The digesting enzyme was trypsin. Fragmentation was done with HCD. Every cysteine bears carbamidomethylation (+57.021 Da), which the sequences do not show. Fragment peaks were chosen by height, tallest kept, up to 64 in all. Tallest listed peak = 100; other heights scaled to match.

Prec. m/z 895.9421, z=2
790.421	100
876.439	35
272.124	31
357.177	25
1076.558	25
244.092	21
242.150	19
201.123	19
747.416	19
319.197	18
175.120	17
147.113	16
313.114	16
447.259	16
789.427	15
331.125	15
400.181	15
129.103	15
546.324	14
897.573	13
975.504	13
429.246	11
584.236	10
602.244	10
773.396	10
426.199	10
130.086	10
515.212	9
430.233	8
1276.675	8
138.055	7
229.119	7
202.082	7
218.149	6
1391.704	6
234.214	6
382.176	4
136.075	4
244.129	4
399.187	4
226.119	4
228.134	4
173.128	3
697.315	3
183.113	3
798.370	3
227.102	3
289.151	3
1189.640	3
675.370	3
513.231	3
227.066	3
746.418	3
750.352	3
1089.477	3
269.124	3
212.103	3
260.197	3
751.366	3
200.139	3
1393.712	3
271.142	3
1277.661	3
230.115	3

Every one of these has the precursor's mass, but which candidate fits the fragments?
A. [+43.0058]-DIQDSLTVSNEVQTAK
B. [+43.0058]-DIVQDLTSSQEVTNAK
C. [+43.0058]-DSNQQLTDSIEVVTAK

A, sequence [+43.0058]-DIQDSLTVSNEVQTAK. Count the b and y ions that match: 16 for A, 4 for B and 4 for C.

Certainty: 0.99
Fragment matches:
- 129.103: y1-H2O
- 130.086: y1-NH3
- 147.113: y1
- 200.139: y2-H2O
- 201.123: y2-NH3
- 202.082: SN internal
- 212.103: QT-H2O internal
- 218.149: y2
- 228.134: VQ internal
- 229.119: EV internal
- 230.115: QT internal
- 242.150: IQ internal
- 244.092: QD internal
- 244.129: a2
- 272.124: b2
- 313.114: QDS-H2O internal
- 319.197: y3
- 331.125: QDS internal
- 357.177: IQD internal
- 382.176: b3-H2O
- 400.181: b3
- 429.246: y4-H2O
- 430.233: y4-NH3
- 447.259: y4
- 515.212: b4
- 546.324: y5
- 584.236: b5-H2O
- 602.244: b5
- 675.370: y6
- 697.315: b6-H2O
- 798.370: b7-H2O
- 876.439: y8
- 975.504: y9
- 1076.558: y10
- 1189.640: y11
- 1276.675: y12
- 1391.704: y13